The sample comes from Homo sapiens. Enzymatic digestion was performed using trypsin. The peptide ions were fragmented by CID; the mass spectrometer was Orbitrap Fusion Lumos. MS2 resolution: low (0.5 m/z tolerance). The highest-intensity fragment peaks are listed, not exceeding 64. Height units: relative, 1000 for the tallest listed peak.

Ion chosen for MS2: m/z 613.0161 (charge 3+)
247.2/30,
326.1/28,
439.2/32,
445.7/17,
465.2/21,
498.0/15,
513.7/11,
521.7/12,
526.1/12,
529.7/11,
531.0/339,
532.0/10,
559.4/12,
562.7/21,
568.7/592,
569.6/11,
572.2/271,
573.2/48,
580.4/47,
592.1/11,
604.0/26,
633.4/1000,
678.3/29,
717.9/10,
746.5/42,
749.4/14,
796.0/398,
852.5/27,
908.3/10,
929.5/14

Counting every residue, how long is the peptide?
12 residues long.

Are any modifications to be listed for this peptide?
Yes, the peptide carries a TMT 6/10/11-plex tag on the N-terminus and a TMT 6/10/11-plex tag on K7.

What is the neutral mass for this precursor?
Multiplying (m/z − 1.00728) by 3 gives a neutral mass of 1836.026 Da.

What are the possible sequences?
#1 (+229.16)-TFTVTEK(+229.16)PEVID (confidence 0.99)

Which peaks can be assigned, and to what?
633.4 [b7^2]; 796.0 [b10^2]; 572.2 [y5]; 573.2 [y5+i]; 580.4 [y8^2]; 746.5 [b9^2]; 247.2 [y2]; 678.3 [b4]; 852.5 [b11^2]; 465.2 [y6^2]; 929.5 [y6]